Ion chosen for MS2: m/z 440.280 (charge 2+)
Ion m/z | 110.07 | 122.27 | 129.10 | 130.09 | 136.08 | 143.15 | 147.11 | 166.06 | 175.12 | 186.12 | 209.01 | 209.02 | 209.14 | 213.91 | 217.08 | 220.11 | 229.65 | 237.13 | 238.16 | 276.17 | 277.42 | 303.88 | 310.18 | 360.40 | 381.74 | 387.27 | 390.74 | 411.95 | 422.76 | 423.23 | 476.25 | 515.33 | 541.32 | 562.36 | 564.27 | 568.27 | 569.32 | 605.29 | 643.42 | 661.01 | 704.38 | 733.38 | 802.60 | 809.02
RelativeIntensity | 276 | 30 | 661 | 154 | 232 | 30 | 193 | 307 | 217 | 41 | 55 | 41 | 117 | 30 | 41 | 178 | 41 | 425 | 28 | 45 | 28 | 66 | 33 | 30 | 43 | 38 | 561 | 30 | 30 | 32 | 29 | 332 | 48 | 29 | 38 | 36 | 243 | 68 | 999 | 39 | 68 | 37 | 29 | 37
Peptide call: VHKQLVR
Estimated probability: 95%
Modified residues: none
Theoretical neutral mass: 878.5450 Da
Cleavages seen: 5 of 6
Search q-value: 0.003
Order not shown by the fragments: L5-V6
Assignments: 110.07: imm(H), 175.12: y1, 209.14: a2, 237.13: b2, 387.27: y3, 390.74: y6++, 515.33: y4, 643.42: y5

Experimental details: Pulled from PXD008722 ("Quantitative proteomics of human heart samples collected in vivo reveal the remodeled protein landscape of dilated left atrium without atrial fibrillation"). The sample was obtained from Homo sapiens. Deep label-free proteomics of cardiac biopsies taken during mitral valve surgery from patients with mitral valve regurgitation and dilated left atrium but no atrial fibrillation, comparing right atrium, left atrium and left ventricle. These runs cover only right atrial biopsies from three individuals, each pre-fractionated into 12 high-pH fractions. The sample: material: right atrium biopsy; clinical group: mitral valve regurgitation; fraction: 6. The digestion used trypsin. Fragment spectra were generated by HCD and measured on Q Exactive.